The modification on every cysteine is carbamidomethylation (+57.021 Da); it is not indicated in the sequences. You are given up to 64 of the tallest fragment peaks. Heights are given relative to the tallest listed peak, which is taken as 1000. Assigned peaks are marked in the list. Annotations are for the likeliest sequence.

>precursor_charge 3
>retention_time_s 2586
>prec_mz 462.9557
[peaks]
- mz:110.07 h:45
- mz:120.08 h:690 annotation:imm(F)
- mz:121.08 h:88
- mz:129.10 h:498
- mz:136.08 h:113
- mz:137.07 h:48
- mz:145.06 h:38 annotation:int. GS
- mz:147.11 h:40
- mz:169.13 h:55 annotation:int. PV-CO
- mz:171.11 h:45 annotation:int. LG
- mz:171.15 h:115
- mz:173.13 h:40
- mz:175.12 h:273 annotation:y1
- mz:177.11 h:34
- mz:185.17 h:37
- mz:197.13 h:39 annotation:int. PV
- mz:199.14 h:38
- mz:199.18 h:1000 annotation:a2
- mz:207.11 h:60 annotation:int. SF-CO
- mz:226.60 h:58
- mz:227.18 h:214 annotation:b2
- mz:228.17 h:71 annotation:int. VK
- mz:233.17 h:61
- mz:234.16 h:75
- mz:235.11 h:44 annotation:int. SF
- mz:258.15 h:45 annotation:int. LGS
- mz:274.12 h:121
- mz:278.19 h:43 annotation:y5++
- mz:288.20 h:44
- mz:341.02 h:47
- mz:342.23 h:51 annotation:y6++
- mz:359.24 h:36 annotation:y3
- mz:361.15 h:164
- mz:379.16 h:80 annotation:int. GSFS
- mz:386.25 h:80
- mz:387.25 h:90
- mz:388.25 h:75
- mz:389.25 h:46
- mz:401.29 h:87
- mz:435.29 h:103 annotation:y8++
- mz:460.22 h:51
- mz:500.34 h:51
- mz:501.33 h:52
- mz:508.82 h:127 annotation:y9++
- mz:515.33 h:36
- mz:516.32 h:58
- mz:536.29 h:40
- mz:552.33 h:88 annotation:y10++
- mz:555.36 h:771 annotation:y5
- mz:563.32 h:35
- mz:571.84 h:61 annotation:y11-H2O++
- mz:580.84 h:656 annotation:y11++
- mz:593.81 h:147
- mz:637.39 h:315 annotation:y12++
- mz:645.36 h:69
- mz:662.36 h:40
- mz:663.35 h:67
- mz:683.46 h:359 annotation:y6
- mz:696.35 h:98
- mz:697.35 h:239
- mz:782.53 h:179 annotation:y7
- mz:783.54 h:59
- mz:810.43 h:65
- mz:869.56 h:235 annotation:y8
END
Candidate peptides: {"LLGSFSVKPVLAR": "near certain, 99%"}
Modified residues: none | Calculated mass: 1385.8395 Da | Share of listed intensity explained: 64% | Precursor neutral mass: 1385.845 Da | Order taken from the database: P9-V10, L11-A12

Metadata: Taxon: Arabidopsis thaliana. Sample conditions: strain: Col-0; genotype: wild type; treatment: 15N metabolic labelling. Digest: trypsin. The measurements used Orbitrap Exploris 240 as the mass spectrometer and HCD for fragmentation.